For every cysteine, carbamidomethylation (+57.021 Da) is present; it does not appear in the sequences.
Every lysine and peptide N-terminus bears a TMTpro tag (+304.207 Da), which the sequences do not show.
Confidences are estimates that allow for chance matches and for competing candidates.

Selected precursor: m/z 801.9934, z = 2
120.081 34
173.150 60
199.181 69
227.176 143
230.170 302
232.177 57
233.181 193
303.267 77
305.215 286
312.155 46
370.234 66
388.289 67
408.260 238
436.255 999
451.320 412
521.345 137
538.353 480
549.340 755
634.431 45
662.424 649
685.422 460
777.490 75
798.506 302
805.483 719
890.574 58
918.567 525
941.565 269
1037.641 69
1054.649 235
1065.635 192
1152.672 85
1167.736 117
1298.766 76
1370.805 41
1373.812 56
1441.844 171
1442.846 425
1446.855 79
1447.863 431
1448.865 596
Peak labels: b1 (436.255) | b2 (549.340) | b4 (805.483) | b3 (662.424) | b5 (918.567) | y2 (538.353) | y3 (685.422) | y1 (451.320) | y4 (798.506) | intact tag (305.215) | y5 (941.565) | a1 (408.260) | y6 (1054.649) | b6 (1065.635) | int IL (227.176) | a2 (521.345) | y7 (1167.736) | b7 (1152.672) | a4 (777.490) | int IL-CO (199.181) | a6 (1037.641) | int ILE[Methyl] (370.234) | a5 (890.574) | a3 (634.431) | imm(F) (120.081)
Candidate: MILE[Methyl]LFSK, probability 0.90
Calculated monoisotopic mass: 1601.9712 Da | Mass error: +0.7 ppm | Share of listed intensity explained: 73% | Bonds covered: 7 of 7 | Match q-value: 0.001 | Source protein: Glutathione S-transferase omega-1 (GSTO1, P78417) | Protein's organism: Homo sapiens

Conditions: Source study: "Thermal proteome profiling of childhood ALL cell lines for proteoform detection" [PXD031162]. Species sampled: Homo sapiens. The sample: material: cells; health: childhood B cell precursor acute lymphoblastic leukemia; extract: soluble protein after heat treatment; fraction: 56. For digestion, trypsin was used. Note that the data were acquired on Q Exactive HF with HCD fragmentation.